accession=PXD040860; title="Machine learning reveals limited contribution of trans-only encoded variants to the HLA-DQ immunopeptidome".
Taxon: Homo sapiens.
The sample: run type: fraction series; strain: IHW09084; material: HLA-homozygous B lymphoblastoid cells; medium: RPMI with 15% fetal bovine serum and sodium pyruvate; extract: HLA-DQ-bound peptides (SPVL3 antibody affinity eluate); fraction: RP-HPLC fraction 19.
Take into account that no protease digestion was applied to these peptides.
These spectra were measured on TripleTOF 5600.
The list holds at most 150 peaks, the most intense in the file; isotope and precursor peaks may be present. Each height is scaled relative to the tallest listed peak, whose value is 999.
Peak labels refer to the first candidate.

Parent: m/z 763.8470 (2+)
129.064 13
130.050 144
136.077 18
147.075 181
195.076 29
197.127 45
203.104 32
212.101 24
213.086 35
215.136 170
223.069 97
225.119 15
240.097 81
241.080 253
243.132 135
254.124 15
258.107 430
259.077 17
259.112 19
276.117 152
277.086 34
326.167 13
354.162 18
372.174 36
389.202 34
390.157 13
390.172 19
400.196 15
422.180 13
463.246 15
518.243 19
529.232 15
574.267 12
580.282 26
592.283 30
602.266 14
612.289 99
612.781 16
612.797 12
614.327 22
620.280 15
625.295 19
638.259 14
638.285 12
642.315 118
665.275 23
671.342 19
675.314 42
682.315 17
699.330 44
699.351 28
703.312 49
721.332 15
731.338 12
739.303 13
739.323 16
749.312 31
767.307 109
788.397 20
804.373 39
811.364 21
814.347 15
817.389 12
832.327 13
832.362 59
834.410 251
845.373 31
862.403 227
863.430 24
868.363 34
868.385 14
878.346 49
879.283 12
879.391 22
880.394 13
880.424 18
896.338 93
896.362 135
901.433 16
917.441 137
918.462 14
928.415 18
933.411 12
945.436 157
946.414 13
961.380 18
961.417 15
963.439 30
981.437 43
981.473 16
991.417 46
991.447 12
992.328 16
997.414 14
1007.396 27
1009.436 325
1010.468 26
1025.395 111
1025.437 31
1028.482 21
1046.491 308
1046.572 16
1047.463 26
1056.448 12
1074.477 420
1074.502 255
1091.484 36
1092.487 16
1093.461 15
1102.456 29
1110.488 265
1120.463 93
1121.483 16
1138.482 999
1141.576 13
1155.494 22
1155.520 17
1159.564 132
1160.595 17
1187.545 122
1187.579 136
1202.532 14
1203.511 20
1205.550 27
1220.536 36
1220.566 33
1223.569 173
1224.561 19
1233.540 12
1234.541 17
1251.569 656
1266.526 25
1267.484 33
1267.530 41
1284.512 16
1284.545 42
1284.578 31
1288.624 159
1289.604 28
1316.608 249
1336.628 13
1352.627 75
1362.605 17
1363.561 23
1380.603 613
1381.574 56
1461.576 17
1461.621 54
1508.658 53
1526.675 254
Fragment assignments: 147.08 y1 +Q, 276.12 y2 +E, 389.20 y3 +I, 518.24 y4 +E, 665.28 y5 +M(+15.99), 1155.52 y9, 1284.55 y10 +E, 243.13 b2 +LE, 372.17 b3 +E, 642.32 b5 +NR, 699.33 b6 +G, 862.40 b7 +Y, 1009.44 b8 +M(+15.99), 1138.48 b9 +E, 1251.57 b10 +I, 1380.60 b11 +E, 129.06 y1-H2O, 130.05 y1-NH3, 258.11 y2-H2O, 1266.53 y10-H2O, 1267.53 y10-NH3, 225.12 b2-H2O, 354.16 b3-H2O, 625.30 b5-NH3, 682.32 b6-NH3, 845.37 b7-NH3, 945.44 b8-CH4SO, 991.42 b8-H2O, 1074.48 b9-CH4SO, 1120.46 b9-H2O, 1233.54 b10-H2O, 1234.54 b10-NH3, 1316.61 b11-CH4SO, 1362.61 b11-H2O, 1363.56 b11-NH3, 215.14 a2, 614.33 a5, 671.34 a6, 834.41 a7, 981.44 a8, 1110.49 a9, 1223.57 a10, 1526.68 parent, 277.09 internal-M(+15.99)E, 529.23 internal-EENR, 136.08 immonium Y, 259.11 y2-H2O+i
First choice: LEENRGYM(+15.99)EIEQ (prob. 99%)
Elemental formula: C63H99N17O25S | Monoisotopic mass: 1525.6719 Da | Precursor mass error: +5.0 ppm | Bonds covered: 9 of 11 | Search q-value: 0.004 | Species: Homo sapiens | Observed mass: 1525.679 Da | Residues whose order the peaks leave open: L1-E2, N4-R5